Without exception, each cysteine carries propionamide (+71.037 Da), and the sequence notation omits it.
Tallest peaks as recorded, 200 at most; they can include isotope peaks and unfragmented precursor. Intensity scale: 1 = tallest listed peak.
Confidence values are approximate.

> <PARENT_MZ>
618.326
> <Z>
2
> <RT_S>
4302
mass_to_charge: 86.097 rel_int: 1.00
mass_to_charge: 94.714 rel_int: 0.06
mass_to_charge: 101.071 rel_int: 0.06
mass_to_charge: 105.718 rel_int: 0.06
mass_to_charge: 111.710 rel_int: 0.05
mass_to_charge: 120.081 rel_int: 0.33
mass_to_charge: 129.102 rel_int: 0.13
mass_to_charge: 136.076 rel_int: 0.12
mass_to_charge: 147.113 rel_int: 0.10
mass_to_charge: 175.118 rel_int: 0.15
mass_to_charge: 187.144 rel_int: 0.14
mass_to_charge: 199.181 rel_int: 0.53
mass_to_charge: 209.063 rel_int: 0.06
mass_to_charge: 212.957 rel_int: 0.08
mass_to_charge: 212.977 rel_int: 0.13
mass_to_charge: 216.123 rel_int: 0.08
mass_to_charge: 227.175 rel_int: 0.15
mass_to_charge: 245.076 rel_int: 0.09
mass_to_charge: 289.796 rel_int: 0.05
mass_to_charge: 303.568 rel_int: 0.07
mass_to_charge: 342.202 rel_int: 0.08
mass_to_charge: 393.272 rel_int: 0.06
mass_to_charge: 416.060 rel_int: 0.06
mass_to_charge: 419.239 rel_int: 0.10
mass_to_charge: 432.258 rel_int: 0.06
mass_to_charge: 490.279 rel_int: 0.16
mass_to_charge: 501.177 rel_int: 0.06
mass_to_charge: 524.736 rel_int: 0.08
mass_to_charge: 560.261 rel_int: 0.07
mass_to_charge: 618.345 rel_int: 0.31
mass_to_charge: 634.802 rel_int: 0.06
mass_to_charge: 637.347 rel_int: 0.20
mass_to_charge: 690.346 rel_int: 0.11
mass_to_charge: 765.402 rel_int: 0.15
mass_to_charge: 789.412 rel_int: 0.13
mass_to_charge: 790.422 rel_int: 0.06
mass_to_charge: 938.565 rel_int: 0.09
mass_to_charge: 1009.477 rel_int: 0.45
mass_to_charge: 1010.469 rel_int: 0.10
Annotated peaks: imm. L/I 86.097, a2 199.181, y8 1009.477, imm. F 120.081, y5 637.347, y4 490.279, y1 175.118, b2 227.175, y6 765.402, y3 419.239, int DE 245.076, b3 342.202, imm. Q 101.071
Peptide: LLDEQFAMLR - 99%
Molecular formula: C55H90N14O16S
Backbone bonds with an ion: 7 of 9
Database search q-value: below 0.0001
Protein match: Huntingtin-interacting protein 1-related protein (HIP1R, A0AAA9TRR7)
Position in protein: 723-732
Organism: Bos taurus
Measured neutral mass: 1234.637 Da
Stretches of unproven order: M8-L9

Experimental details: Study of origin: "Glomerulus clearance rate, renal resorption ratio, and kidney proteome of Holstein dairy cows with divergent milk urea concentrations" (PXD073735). The sample was taken from Bos taurus. Recorded for this sample: strain: German Holstein; material: kidney cortex and medulla; medium: total mixed ration, 15% crude protein. Digested with trypsin. The instrument in this experiment was Q Exactive HF.